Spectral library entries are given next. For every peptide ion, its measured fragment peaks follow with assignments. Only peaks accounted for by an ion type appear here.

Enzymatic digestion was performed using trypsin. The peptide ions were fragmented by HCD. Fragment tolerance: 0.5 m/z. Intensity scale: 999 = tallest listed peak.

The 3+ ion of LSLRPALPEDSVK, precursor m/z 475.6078
129.2,262 [y1-H2O]
130.1,356 [y1-NH3]
147.1,358 [y1]
173.2,208 [a2]
201.2,96 [b2]
246.2,158 [y2]
314.2,69 [b3]
333.3,148 [y3]
337.7,134 [y6 2+]
448.4,129 [y4]
470.4,215 [b4]
471.3,75 [b4 13C]
577.4,139 [y5]
638.5,999 [b6]
639.5,486 [b6 13C]
656.4,177 [y12 2+ or y6-H2O]
674.5,456 [y6]
675.4,180 [y6 13C]
751.6,137 [b7]
752.6,85 [b7 13C]
Confidence: firm, 99%